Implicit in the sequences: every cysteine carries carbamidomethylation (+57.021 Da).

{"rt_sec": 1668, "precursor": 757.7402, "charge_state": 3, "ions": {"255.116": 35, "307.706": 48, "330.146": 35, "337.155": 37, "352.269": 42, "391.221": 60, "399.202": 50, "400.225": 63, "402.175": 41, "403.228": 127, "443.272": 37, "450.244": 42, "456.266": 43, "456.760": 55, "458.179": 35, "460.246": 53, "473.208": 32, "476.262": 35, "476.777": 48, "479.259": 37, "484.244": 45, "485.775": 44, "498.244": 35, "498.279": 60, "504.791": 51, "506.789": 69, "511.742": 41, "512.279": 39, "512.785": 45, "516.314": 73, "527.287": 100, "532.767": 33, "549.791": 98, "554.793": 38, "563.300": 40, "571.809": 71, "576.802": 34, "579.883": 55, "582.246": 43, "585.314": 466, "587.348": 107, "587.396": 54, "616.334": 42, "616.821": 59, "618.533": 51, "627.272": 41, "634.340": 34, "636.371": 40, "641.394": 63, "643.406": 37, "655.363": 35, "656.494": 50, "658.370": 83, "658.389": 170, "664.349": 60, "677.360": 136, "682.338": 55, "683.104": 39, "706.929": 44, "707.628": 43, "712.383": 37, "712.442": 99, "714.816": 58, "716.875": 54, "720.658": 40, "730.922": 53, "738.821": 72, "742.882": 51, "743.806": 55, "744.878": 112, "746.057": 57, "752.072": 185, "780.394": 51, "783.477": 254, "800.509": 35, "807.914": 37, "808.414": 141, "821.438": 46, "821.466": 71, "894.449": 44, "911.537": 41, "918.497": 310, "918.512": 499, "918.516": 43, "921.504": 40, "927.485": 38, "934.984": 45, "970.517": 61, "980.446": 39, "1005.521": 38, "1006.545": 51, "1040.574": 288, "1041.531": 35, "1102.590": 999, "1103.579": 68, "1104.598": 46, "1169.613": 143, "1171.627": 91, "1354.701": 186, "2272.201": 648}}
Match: KKLEAAAAQEEPSPYAAIAQGK 99%
Mods: none | Formula: C100H163N27O33 | Error: +3.6 ppm | Intensity explained: 46% | Bond coverage: 14 of 21 | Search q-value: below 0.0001 | Protein: Multidrug resistance efflux pump (CCNA_02174, A0A0H3CA08) | Residues: 36-57 | Order not fixed by the main ion series: K1-A6, Q20-K22
Assigned peaks: 352.269 (b3-H2O), 403.228 (y4), 456.266 (b9++), 512.279 (b10-NH3++), 512.785 (b10-NH3++ 13C), 516.314 (y5), 576.802 (b11-NH3++), 585.314 (b11++), 587.348 (y6), 641.394 (b6), 658.389 (y7), 677.360 (b13++), 712.442 (b7), 716.875 (b14-H2O++), 744.878 (y14++), 752.072 (precursor-NH3+++), 780.394 (y15++), 783.477 (b8), 821.438 (y8), 911.537 (b9), 918.497 (y9), 934.984 (b18++), 970.517 (b19++), 1005.521 (y10), 1040.574 (b10), 1102.590 (y11), 1169.613 (b11)

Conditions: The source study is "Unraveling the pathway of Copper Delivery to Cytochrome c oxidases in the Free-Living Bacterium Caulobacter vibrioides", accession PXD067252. Sample organism: Caulobacter vibrioides NA1000. Recorded for this sample: strain: NA1000; material: whole cells. Cleaved with trypsin. Spectra from timsTOF Pro.